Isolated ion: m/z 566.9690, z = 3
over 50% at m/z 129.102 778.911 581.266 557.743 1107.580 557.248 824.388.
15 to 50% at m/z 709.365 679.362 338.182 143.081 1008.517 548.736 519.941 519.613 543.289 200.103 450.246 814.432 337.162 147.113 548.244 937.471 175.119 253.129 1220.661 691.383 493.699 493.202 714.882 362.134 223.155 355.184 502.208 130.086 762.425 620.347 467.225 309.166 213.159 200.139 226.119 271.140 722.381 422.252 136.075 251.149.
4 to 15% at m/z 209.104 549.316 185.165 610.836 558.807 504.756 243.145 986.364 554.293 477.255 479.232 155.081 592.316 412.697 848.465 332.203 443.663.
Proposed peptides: {"AAGAAHIVAIDKNEYR": "99%"}
Elemental formula: C74H119N23O23
Theoretical neutral mass: 1697.8849 Da
Precursor mass error: +0.1 ppm
Share of listed intensity explained: 60%
Protein's organism: Bacillus atrophaeus
Fragment annotation:
imm Y	136.075
b2	143.081
y1	175.119
IV-CO internal	185.165
b3	200.103
AH internal	209.104
IV internal	213.159
HI-CO internal	223.155
a4	243.145
HI internal	251.149
b4-H2O	253.129
b4	271.140
GAAH internal	337.162
y2	338.182
y5++	355.184
y6++	412.697
y3	467.225
b6	479.232
y8++	504.756
y14+++	519.613
y15+++	543.289
y9++	554.293
y4	581.266
b7	592.316
y10++	610.836
y11++	679.362
b8	691.383
y5	709.365
y12++	714.882
b9	762.425
y14++	778.911
y15++	814.432
y6	824.388
y7	937.471
y8	1008.517
y9	1107.580
y10	1220.661

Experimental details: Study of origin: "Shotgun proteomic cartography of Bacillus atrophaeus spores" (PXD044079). Origin (species): Bacillus atrophaeus ATCC 9372. Conditions of this sample: strain: ATCC 9372; material: spores; extract: SDS-PAGE single band, trypsin digest. Protease used: trypsin. Note that the instrument was Q Exactive HF.